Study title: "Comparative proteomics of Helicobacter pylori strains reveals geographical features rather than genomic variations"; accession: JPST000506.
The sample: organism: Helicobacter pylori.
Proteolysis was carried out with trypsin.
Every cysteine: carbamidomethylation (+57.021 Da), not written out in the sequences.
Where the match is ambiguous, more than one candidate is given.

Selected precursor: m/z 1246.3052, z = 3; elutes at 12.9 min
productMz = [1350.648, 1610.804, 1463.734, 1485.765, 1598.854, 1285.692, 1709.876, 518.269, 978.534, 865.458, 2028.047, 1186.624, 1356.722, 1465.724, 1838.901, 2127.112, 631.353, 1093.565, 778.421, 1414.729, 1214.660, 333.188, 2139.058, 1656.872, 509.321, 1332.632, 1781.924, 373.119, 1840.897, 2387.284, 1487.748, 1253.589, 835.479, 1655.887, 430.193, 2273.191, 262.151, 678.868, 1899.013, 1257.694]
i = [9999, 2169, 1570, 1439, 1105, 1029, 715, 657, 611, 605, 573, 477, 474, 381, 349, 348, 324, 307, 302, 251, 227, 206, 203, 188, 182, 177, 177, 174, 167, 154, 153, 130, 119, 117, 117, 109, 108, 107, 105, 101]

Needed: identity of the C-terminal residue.
Arginine, symbol R.

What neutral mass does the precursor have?
3735.894 Da, which is the difference m/z − 1.00728 multiplied by 3.

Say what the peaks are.
y2 262.151, y3 333.188, y5 518.269, y6 631.353, y7 778.421, y8 865.458, y9 978.534, y10 1093.565, y11 1253.589, y12 1350.648, y13 1463.734, y14 1610.804, y15 1709.876, y16 1838.901, y20 2139.058, b5 509.321, b8 835.479, b11 1186.624, b12 1285.692, b13 1356.722, b13^2+ 678.868, b14 1485.765, b15 1598.854, b16 1655.887, b19 1899.013, b20 2028.047, b21 2127.112, b23 2387.284, y12-H2O 1332.632, a12 1257.694, int. PCD 373.119

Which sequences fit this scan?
{"APALRPTQTSYVAEIGSGVEVFLPCDLSFLGQASR": "99%"}

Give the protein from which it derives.
Uncharacterized protein (B0X56_03325, A0ABD6QXL8, Helicobacter pylori), residues 105 to 139.

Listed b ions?
b5, b8, b11, b12, b13, b14, b15, b16, b19, b20, b21 and b23.

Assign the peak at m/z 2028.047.
m/z 2028.047 = b20; the first 20 residues (APALRPTQTSYVAEIGSGVE), charge 1+.